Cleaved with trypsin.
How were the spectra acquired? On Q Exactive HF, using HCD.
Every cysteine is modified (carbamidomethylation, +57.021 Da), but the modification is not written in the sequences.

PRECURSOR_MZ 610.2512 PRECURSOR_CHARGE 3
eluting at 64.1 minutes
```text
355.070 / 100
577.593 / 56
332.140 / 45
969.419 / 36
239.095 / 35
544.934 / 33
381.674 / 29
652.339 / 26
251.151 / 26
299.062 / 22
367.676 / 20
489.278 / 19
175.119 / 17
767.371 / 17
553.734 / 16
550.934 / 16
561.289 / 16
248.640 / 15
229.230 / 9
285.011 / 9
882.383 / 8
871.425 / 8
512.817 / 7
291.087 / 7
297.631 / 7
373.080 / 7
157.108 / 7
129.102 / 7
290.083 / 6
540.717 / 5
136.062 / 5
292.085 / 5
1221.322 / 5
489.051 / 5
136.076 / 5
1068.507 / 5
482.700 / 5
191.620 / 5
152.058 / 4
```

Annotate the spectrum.
577.593: precursor-H3PO4+++, 332.140: b5-H3PO4++, 969.419: y8+, 381.674: b6-H3PO4++, 652.339: y5+, 489.278: y4+, 175.119: y1+, 767.371: y6+, 248.640: b4-H3PO4++, 882.383: y7+, 297.631: b4++, 157.108: b2++, 136.076: immonium Y, 1068.507: y9+, 482.700: b8-H3PO4++, 191.620: b3-H3PO4++

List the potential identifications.
- RRS(+79.97)NS(+79.97)VSDDYSVQR 99%

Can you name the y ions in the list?
y1, y4, y5, y6, y7, y8 and y9.